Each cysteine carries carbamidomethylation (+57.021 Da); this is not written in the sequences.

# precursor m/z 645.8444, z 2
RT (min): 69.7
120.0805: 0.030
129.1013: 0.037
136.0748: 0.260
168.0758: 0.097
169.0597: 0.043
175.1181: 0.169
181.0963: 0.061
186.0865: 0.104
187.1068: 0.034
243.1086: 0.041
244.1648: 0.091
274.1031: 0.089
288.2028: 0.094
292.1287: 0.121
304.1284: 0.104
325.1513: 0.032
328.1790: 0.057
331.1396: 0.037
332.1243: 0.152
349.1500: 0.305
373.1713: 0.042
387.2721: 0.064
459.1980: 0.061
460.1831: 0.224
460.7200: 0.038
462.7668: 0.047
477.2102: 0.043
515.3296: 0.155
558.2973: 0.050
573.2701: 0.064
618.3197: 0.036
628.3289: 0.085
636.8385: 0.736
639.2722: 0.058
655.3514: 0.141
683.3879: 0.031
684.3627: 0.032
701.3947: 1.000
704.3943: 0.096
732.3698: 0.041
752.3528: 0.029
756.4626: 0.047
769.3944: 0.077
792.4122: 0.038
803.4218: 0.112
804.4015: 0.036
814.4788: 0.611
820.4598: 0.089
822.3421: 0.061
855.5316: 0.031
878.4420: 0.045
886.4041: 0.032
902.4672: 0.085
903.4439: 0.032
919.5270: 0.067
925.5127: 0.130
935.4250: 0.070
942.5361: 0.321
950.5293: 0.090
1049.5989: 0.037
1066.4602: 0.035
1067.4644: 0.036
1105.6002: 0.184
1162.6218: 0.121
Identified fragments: 175.1181 is y1 +R, 288.2028 is y2 +L, 387.2721 is y3 +V, 515.3296 is y4 +Q, 701.3947 is y6 +GE, 814.4788 is y7 +L, 942.5361 is y8 +Q, 1105.6002 is y9 +Y, 1162.6218 is y10 +G, 186.0865 is b2 +QG, 349.1500 is b3 +Y, 477.2102 is b4 +Q, 683.3879 is y6-H2O, 684.3627 is y6-NH3, 925.5127 is y8-NH3, 462.7668 is y8-H2O++, 168.0758 is b2-H2O, 169.0597 is b2-NH3, 331.1396 is b3-H2O, 332.1243 is b3-NH3, 459.1980 is b4-H2O, 460.1831 is b4-NH3, 573.2701 is b5-NH3, 886.4041 is b8-H2O, 636.8385 is precursor-H2O++, 292.1287 is internal YQ, 136.0748 is Y immonium
Potential peptides:
#1 QGYQLGEQVLR, probability 99%
Molecular formula: C56H91N17O18
Precursor error: +1.1 ppm
Bond coverage: 9 of 10
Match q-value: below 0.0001
Organism: Mycobacterium tuberculosis
Likely co-fragmented peptide: YHEYGTAIMVNPPGTQR, charge 3, m/z 645.31; its peaks: 558.2973 is y5, 655.3514 is y6, 769.3944 is y7, 822.3421 is b7, 935.4250 is b8, 1066.4602 is b9

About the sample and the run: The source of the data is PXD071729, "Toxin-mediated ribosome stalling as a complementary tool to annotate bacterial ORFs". Source organism: Mycobacterium tuberculosis H37Rv. Proteins were subjected to digestion with trypsin. Spectrometer: Orbitrap Eclipse.